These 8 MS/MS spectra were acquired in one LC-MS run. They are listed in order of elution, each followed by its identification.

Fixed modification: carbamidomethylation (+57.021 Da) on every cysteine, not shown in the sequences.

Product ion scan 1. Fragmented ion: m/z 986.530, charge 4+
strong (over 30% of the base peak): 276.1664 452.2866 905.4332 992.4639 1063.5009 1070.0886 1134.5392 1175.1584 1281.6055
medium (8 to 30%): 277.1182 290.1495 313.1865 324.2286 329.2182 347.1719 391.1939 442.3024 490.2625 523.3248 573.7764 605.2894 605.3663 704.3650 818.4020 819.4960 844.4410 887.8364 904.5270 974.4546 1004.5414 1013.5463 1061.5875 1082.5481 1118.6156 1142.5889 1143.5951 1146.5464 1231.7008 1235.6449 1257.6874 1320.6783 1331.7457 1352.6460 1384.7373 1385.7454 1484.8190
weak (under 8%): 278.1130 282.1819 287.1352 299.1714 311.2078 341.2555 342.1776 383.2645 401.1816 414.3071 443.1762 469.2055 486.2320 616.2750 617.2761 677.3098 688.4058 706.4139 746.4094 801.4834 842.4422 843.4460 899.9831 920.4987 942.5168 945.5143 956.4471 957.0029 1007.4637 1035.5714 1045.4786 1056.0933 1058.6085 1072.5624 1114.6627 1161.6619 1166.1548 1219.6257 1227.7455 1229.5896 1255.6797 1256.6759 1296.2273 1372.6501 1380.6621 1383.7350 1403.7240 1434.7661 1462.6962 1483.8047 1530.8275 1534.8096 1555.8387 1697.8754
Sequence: SKIIYTITDEAPALATHSLLPIIQAFAASSNVDVDTR isolated at M+1 (secure, 98%)
Peak identities: {"b20^2+": 1070.0886, "y2": 276.1664, "y9": 992.4639, "y10": 1063.5009, "b22^2+": 1175.1584, "y8": 905.4332, "y11": 1134.5392, "int(PIIQ)": 452.2866, "y12": 1281.6055, "y7": 818.4020, "y4": 490.2625, "y5": 605.2894, "b19^2+": 1013.5463, "y3": 391.1939, "b23^2+": 1231.7008, "b5": 605.3663, "y13": 1352.6460, "b25^3+": 887.8364, "b11": 1235.6449, "b4": 442.3024, "int(LLP)": 324.2286, "b7": 819.4960, "b3": 329.2182, "int(PIIQA)": 523.3248, "b21^2+": 1118.6156, "y9-H2O": 974.4546, "int(IQA)": 313.1865, "int(AFA)": 290.1495, "int(QAF)": 347.1719, "b19-H2O^2+": 1004.5414, "b9": 1035.5714, "b22-H2O^2+": 1166.1548, "b18^2+": 957.0029, "y14-H2O": 1462.6962, "b3-H2O": 311.2078, "b7-H2O": 801.4834, "b6-H2O": 688.4058, "int(PAL)": 282.1819, "a4": 414.3071, "b6": 706.4139}

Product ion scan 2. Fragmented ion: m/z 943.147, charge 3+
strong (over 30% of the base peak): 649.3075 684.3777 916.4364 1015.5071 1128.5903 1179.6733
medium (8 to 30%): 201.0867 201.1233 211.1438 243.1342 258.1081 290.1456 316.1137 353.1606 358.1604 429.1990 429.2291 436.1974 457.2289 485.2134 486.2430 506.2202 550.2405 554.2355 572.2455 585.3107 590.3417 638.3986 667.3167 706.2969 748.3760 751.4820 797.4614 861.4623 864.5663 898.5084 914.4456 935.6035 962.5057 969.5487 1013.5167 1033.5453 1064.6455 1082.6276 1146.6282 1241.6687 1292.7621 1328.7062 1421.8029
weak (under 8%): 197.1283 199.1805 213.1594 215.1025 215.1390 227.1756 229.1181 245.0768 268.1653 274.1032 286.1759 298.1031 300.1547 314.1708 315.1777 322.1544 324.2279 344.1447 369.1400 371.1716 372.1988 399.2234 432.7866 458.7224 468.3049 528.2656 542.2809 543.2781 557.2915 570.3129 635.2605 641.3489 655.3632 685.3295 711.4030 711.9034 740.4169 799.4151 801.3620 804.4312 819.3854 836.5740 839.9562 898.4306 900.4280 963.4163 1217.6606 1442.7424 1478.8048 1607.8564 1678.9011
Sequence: IEDVLASDAVPSWNSIIVPLAETDDR isolated at M+2 (secure, 99%)
Peak identities: {"y8": 916.4364, "y10": 1128.5903, "y9": 1015.5071, "y2": 290.1456, "b3": 358.1604, "int(PSWN)": 485.2134, "int(PSWNS)": 572.2455, "b4": 457.2289, "b2": 243.1342, "b9": 914.4456, "b10": 1013.5167, "y6": 706.2969, "y11": 1241.6687, "int(PSW-H2O)": 353.1606, "y12": 1328.7062, "y4": 506.2202, "y8^2+": 458.7224, "int(EDV)": 344.1447, "int(AVP)": 268.1653, "b5": 570.3129, "y7": 819.3854, "a2": 215.1390, "b6": 641.3489, "y13": 1442.7424, "int(ASD)": 274.1032, "int(PSW)": 371.1716, "y5": 635.2605, "int(DVLA)": 399.2234, "y8-H2O": 898.4306, "int(PSWNSI)": 685.3295, "int(LAE)": 314.1708}

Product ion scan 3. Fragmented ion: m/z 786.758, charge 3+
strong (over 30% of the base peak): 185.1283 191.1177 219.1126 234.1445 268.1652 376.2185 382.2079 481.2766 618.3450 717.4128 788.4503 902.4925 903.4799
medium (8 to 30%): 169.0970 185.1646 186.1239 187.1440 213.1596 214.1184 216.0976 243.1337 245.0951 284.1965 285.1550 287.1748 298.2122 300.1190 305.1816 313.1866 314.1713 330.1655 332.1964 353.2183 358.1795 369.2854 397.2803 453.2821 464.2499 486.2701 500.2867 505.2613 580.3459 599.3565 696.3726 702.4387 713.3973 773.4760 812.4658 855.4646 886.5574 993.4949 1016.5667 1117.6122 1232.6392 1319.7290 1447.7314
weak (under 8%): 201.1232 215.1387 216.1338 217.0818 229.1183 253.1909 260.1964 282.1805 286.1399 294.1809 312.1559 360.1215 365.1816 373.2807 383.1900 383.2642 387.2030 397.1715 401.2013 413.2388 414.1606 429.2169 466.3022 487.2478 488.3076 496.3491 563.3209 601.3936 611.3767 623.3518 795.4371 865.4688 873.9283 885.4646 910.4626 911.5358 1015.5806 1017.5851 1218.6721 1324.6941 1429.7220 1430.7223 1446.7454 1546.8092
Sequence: FALPAVNVVNTDTIN(+0.98)AVLEAASK (probable, 95%)
Peak identities: {"b2": 219.1126, "y9": 903.4799, "y6": 618.3450, "a2": 191.1177, "int(PAVNV)": 481.2766, "y4": 376.2185, "int(PAVN)": 382.2079, "int(AL)": 185.1283, "y8": 788.4503, "y7": 717.4128, "int(PAV)": 268.1652, "y2": 234.1445, "y5": 505.2613, "int(VN)": 214.1184, "y3": 305.1816, "int(PA)": 169.0970, "b3": 332.1964, "int(VNV)": 313.1866, "int(PAVNVV)": 580.3459, "b8": 812.4658, "b6": 599.3565, "y11": 1117.6122, "int(NT)": 216.0976, "int(VN-CO)": 186.1239, "int(LEA)": 314.1713, "int(AVL)": 284.1965, "int(TI-CO)": 187.1440, "y10": 1016.5667, "int(AVN)": 285.1550, "b7": 713.3973, "y3-H2O": 287.1748, "int(VL-CO)": 185.1646, "y14": 1447.7314, "int(ALPA)": 353.2183, "int(DTI)": 330.1655, "y12": 1232.6392, "int(VL)": 213.1596, "int(LE)": 243.1337, "b5": 500.2867, "b7-NH3": 696.3726, "int(TD)": 217.0818, "int(N(+0.98)AV)": 286.1399, "y14-H2O isotope": 1430.7223, "int(TI)": 215.1387, "b8-NH3": 795.4371, "b13-H2O": 1324.6941, "int(IN(+0.98)-CO)": 201.1232, "int(IN(+0.98))": 229.1183, "y9-H2O": 885.4646, "int(AVLE)": 413.2388, "y14-H2O": 1429.7220, "y2-H2O": 216.1338, "int(TIN(+0.98)A)": 401.2013, "int(DTI-H2O)": 312.1559, "y5-H2O": 487.2478, "b9": 911.5358, "int(ALP)": 282.1805}

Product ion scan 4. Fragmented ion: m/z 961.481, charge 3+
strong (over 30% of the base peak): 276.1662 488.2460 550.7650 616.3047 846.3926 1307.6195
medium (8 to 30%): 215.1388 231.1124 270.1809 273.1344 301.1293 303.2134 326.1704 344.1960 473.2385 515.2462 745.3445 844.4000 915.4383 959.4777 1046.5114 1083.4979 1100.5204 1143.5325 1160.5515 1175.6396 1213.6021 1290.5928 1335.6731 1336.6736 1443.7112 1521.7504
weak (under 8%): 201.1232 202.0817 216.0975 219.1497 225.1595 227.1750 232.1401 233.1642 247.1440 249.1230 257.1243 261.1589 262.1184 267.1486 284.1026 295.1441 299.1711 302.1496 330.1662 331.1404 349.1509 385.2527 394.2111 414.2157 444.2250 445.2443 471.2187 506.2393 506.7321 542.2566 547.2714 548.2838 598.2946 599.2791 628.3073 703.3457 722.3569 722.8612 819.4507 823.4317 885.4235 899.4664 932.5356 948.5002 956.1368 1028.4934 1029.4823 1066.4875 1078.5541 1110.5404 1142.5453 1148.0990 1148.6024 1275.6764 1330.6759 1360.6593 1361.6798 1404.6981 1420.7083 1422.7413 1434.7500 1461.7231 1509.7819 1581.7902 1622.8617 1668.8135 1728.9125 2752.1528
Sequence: NTKEEELANALFTIFNSLTEQPDTR isolated at M+1 (secure, 99%)
Peak identities: {"y2": 276.1662, "y4": 488.2460, "y11": 1307.6195, "y7": 846.3926, "b10^2+": 550.7650, "y5": 616.3047, "y10": 1160.5515, "y9": 1046.5114, "y6": 745.3445, "y8": 959.4777, "b3": 344.1960, "b10": 1100.5204, "y11-NH3": 1290.5928, "b7": 844.4000, "b9^2+": 515.2462, "y13": 1521.7504, "int(TI)": 215.1388, "b11": 1213.6021, "b8": 915.4383, "int(FT-H2O)": 231.1124, "b13-H2O": 1443.7112, "b10-NH3": 1083.4979, "b4": 473.2385, "y10-NH3": 1143.5325, "y14": 1668.8135, "b2": 216.0975, "b9": 1029.4823, "int(FN)": 262.1184, "int(SL)": 201.1232, "y4-NH3": 471.2187, "int(FT)": 249.1230, "int(FNS)": 349.1509, "int(LF-CO)": 233.1642, "y10-H2O": 1142.5453, "b9-NH3^2+": 506.7321, "b12": 1360.6593, "b10-NH3^2+": 542.2566, "y5-H2O": 598.2946, "b13": 1461.7231, "b13-H2O^2+ isotope": 722.8612, "y9-H2O": 1028.4934, "int(ANA)": 257.1243, "y5-NH3": 599.2791, "y12": 1420.7083, "int(NS)": 202.0817, "int(LAN)": 299.1711, "b9-H2O^2+": 506.2393, "b13-H2O^2+": 722.3569, "int(LF)": 261.1589, "int(FNS-H2O)": 331.1404}

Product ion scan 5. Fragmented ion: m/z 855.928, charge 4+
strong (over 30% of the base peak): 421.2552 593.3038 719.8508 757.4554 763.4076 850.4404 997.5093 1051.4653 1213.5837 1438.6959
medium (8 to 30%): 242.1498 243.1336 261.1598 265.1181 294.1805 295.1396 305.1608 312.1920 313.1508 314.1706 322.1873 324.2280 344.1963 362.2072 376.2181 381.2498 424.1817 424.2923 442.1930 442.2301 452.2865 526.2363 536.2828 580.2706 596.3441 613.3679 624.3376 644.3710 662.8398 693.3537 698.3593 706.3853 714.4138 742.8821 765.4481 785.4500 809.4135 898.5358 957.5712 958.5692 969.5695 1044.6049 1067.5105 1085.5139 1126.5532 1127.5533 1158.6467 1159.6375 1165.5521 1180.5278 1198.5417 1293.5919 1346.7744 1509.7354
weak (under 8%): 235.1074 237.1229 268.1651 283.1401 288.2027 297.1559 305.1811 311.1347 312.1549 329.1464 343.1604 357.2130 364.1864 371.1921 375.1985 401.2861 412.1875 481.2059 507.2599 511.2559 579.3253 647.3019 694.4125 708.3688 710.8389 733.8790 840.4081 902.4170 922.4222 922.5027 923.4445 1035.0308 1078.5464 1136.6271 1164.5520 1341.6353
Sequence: LFTYVSETGSMPILGAIEAPQSEFSGLGDVFR isolated at M+2 (secure, 99%)
Peak identities: {"y5": 593.3038, "y8": 850.4404, "y13": 1438.6959, "y7": 763.4076, "y9": 997.5093, "y11": 1213.5837, "y13^2+": 719.8508, "y3": 421.2552, "int(IE)": 243.1336, "int(LGA)": 242.1498, "b10-H2O": 1067.5105, "b3-H2O": 344.1963, "int(PQSE)": 442.1930, "b2": 261.1598, "int(PQS)": 313.1508, "y6": 706.3853, "y4": 536.2828, "b11-H2O": 1198.5417, "y10 isotope": 1127.5533, "b3": 362.2072, "b10": 1085.5139, "y10": 1126.5532, "int(PIL)": 324.2280, "b5": 624.3376, "int(PILGA)": 452.2865, "y2": 322.1873, "y14": 1509.7354, "int(PQS-H2O)": 295.1396, "int(AIE)": 314.1706, "b6-H2O": 693.3537, "int(PILG)": 381.2498, "y2-NH3": 305.1608, "a5": 596.3441, "int(TY)": 265.1181, "b7": 840.4081, "int(GLGD)": 343.1604, "int(GAIE)": 371.1921, "int(TYV)": 364.1864, "y5^2+": 297.1559, "b8-H2O": 923.4445, "int(FS)": 235.1074, "y12": 1341.6353, "b4-H2O": 507.2599, "int(TY-CO)": 237.1229, "y13-H2O^2+": 710.8389, "int(FTYV)": 511.2559, "int(FTY)": 412.1875}

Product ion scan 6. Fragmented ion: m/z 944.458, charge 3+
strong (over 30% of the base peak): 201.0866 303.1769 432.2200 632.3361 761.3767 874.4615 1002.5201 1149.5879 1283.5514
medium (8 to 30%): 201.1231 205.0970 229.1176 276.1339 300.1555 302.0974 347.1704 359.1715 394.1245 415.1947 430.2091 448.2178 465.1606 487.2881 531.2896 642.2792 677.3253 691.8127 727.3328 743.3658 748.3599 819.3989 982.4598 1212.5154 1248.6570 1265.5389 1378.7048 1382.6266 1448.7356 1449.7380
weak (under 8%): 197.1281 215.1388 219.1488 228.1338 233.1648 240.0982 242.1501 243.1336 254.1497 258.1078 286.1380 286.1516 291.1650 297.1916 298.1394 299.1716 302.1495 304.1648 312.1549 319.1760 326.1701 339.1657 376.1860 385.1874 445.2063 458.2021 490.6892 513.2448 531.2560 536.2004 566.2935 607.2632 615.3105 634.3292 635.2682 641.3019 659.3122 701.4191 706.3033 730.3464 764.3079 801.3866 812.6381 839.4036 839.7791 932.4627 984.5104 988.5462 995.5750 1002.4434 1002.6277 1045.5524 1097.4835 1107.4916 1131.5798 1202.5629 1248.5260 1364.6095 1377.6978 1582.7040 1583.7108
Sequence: AGFATTQAAYDDAVAEVFGALETVEQR isolated at M+1 (secure, 99%)
Peak identities: {"y9": 1002.5201, "y10": 1149.5879, "y6": 761.3767, "y2": 303.1769, "y5": 632.3361, "y7": 874.4615, "b13": 1283.5514, "int(AE)": 201.0866, "y3": 432.2200, "b3": 276.1339, "y4": 531.2896, "b9": 819.3989, "y11": 1248.6570, "int(VAE)": 300.1555, "b8": 748.3599, "b13-H2O": 1265.5389, "b12": 1212.5154, "y13 isotope": 1449.7380, "int(GF)": 205.0970, "b10": 982.4598, "b14": 1382.6266, "int(YDD)": 394.1245, "int(DDA)": 302.0974, "b7": 677.3253, "int(TV)": 201.1231, "y3-NH3": 415.1947, "y6-H2O": 743.3658, "b4": 347.1704, "int(AYDD)": 465.1606, "int(EV)": 229.1176, "y13": 1448.7356, "b5-H2O": 430.2091, "y12 isotope": 1378.7048, "b5": 448.2178, "a4": 319.1760, "int(EQ)": 258.1078, "y12": 1377.6978, "int(VFG)": 304.1648, "int(LE)": 243.1336, "y10-H2O": 1131.5798, "y9-H2O": 984.5104, "b7-H2O": 659.3122, "int(DAV)": 286.1380, "b14-H2O": 1364.6095, "y5-NH3": 615.3105, "b16 isotope": 1583.7108, "b11": 1097.4835, "b9-H2O": 801.3866, "b16": 1582.7040, "int(LE-CO)": 215.1388, "int(EQ-H2O)": 240.0982, "int(AVA)": 242.1501, "b6-H2O": 531.2560, "b8-H2O": 730.3464, "y2-NH3": 286.1516, "y10-H2O^2+": 566.2935, "int(EVF)": 376.1860}

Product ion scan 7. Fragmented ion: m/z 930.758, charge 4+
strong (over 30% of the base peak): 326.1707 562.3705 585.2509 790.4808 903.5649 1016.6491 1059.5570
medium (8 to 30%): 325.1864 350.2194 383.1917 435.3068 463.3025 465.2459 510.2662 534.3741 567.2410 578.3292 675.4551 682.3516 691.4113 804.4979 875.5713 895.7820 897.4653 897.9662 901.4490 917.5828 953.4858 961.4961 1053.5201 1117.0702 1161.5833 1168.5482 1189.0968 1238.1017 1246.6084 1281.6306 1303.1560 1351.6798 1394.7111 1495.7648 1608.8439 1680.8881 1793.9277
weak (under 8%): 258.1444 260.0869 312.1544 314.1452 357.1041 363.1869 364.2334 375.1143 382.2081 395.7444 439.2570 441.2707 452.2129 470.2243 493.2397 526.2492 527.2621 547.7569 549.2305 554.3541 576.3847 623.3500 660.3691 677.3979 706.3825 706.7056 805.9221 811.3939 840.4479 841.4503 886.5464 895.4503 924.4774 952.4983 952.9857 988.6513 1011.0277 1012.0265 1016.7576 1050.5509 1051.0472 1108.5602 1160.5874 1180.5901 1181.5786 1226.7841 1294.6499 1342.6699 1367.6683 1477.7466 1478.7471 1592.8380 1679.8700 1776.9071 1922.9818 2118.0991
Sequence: VLLHVIDILPIDGSDPVQNALTIIDELERYSEK isolated at M+2 (secure, 99%)
Peak identities: {"b8": 903.5649, "y18^2+": 1059.5570, "b9": 1016.6491, "b7": 790.4808, "int(PID)": 326.1707, "b5": 562.3705, "int(PIDGSD)": 585.2509, "y22^2+": 1246.6084, "b4": 463.3025, "y12": 1495.7648, "y24^2+": 1351.6798, "y10": 1281.6306, "y21^2+": 1189.0968, "y9": 1168.5482, "y8": 1053.5201, "int(PVQ)": 325.1864, "b6": 675.4551, "y13": 1608.8439, "y11": 1394.7111, "y16^2+": 961.4961, "int(HVID)": 465.2459, "y16-NH3^2+ isotope": 953.4858, "y19^2+": 1117.0702, "a8": 875.5713, "y15^2+ isotope": 897.9662, "int(PVQNA)": 510.2662, "a5": 534.3741, "y15": 1793.9277, "y22-NH3^2+": 1238.1017, "y24^3+": 901.4490, "a4": 435.3068, "y23^2+": 1303.1560, "int(PIDG)": 383.1917, "int(LHV)": 350.2194, "y5": 682.3516, "y15^2+": 897.4653, "y18^3+": 706.7056, "y16-NH3^2+": 952.9857, "y18": 2118.0991, "y18-NH3^2+": 1051.0472, "y7": 924.4774, "a9": 988.6513, "y14": 1679.8700, "y20^2+": 1160.5874, "y21-NH3^2+": 1180.5901, "int(QNA)": 314.1452, "y17^2+": 1011.0277, "int(DGSD)": 375.1143, "y3": 363.1869, "y24-H2O^2+": 1342.6699, "y2-H2O": 258.1444, "int(DGS)": 260.0869, "y12-NH3": 1478.7471, "y18-H2O^2+": 1050.5509, "y19-NH3^2+": 1108.5602, "int(DILP)": 439.2570, "int(LLH)": 364.2334, "int(DPV)": 312.1544, "y6": 811.3939, "y8^2+": 527.2621, "int(PVQNAL)": 623.3500, "y23-NH3^2+": 1294.6499, "y15-NH3": 1776.9071, "y4": 526.2492, "int(PIDGS)": 470.2243, "y16-H2O^2+": 952.4983, "b11": 1226.7841, "y12-H2O": 1477.7466, "y14^2+": 840.4479, "b7^2+": 395.7444, "int(VIDI)": 441.2707}

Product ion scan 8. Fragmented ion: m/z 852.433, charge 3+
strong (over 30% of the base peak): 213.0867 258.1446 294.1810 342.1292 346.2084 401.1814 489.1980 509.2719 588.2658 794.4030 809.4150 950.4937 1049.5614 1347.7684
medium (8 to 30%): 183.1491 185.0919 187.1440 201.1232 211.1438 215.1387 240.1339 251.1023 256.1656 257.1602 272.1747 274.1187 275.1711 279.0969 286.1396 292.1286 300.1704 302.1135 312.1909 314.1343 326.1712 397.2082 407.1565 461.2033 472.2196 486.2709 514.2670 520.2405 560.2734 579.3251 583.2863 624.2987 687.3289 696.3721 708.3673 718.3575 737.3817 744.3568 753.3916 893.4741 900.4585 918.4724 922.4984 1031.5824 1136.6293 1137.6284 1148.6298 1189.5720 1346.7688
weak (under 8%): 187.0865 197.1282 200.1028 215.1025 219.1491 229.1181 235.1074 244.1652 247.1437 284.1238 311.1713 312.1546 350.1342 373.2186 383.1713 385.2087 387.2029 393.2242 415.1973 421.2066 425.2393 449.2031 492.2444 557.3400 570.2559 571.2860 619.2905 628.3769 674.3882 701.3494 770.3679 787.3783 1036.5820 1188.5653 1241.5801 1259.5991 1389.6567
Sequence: VDWLGFSIPDEFVVGVGIDYAQK isolated at M+1 (secure, 99%)
Peak identities: {"y7": 794.4030, "y9": 950.4937, "int(PDE)": 342.1292, "y10": 1049.5614, "y4": 509.2719, "b3": 401.1814, "int(PDEF)": 489.1980, "y3": 346.2084, "y2-NH3": 258.1446, "int(PDEFV)": 588.2658, "y5": 624.2987, "y8": 893.4741, "y2": 275.1711, "y6": 737.3817, "b8-H2O": 900.4585, "y2-H2O": 257.1602, "int(GID)": 286.1396, "b8": 918.4724, "b6": 718.3575, "int(GFS)": 292.1286, "a4": 486.2709, "int(DWLG)": 472.2196, "b4": 514.2670, "int(IPD)": 326.1712, "int(GFS-H2O)": 274.1187, "y11": 1148.6298, "int(VVG)": 256.1656, "int(VGID)": 385.2087, "b5": 571.2860, "int(DYA)": 350.1342, "b7-H2O": 787.3783, "b11": 1259.5991, "b11-H2O": 1241.5801, "int(DWL)": 415.1973, "int(GIDY)": 449.2031, "b2": 215.1025, "b3-H2O": 383.1713, "y4-NH3": 492.2444}

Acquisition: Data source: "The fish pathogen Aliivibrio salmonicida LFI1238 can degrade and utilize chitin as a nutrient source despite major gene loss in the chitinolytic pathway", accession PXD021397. The sample material stems from Aliivibrio salmonicida LFI1238. Sample details: strain: LFI1238; medium: minimal medium with 1% beta-chitin as sole carbon source; time: mid-exponential phase. Cleavage enzyme: trypsin. MS/MS on Q Exactive, fragmentation by HCD.